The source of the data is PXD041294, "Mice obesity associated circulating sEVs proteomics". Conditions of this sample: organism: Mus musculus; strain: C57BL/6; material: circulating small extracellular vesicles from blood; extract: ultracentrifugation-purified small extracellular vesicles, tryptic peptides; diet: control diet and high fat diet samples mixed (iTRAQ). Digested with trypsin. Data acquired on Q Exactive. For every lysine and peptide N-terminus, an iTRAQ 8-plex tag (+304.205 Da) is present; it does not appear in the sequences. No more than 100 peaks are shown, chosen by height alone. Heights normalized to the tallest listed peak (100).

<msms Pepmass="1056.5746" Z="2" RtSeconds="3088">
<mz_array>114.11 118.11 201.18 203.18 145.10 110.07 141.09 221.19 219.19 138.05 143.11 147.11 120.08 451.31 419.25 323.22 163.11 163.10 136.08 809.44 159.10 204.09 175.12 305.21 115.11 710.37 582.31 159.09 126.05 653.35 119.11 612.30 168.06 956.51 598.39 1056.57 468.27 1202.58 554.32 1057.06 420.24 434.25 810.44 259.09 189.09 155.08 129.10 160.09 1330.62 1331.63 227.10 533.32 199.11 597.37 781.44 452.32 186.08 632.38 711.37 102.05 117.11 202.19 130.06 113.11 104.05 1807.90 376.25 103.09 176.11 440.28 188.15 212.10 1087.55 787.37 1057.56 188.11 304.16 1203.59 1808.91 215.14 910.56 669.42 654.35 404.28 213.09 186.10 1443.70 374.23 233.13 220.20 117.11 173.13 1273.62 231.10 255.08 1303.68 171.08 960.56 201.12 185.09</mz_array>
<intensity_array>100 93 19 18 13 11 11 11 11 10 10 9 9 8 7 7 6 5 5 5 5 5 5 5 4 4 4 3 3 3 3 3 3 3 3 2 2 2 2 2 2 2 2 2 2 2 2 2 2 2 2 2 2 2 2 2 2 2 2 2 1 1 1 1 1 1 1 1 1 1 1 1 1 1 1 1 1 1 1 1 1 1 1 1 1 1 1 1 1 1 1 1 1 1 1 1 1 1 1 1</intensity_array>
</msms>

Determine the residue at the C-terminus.
Lysine (K)

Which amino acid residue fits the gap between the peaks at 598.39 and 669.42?
Peak-to-peak difference 71.03; matches alanine (A), residue mass 71.04.

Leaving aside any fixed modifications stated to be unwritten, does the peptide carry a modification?
Modifications to report: none.

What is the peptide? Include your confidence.
1. NYAGVFMDAGLAFK - high, 99%

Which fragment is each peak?
| m/z | ion |
|---|---|
| 114.11 | reporter |
| 118.11 | reporter |
| 451.31 | y1 |
| 419.25 | b1 |
| 136.08 | immonium Y |
| 809.44 | b5 |
| 305.21 | intact tag |
| 115.11 | reporter |
| 710.37 | b4 |
| 582.31 | b2 |
| 653.35 | b3 |
| 119.11 | reporter |
| 956.51 | b6 |
| 598.39 | y2 |
| 1056.57 | precursor^2+ |
| 1202.58 | b8 |
| 554.32 | a2 |
| 1057.06 | precursor^2+ iso1 |
| 1330.62 | b10 |
| 1331.63 | b10 iso1 |
| 781.44 | a5 |
| 452.32 | y1 iso1 |
| 711.37 | b4 iso1 |
| 117.11 | reporter |
| 113.11 | reporter |
| 104.05 | immonium M |
| 1087.55 | b7 |
| 1057.56 | precursor^2+ iso2 |
| 1203.59 | b8 iso1 |
| 910.56 | y6 |
| 669.42 | y3 |
| 654.35 | b3 iso1 |
| 1443.70 | b11 |
| 117.11 | reporter |
| 1273.62 | b9 |
| 1303.68 | y9 |

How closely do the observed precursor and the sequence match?
The m/z should be 1056.5740 in theory, so the error is +0.5 ppm.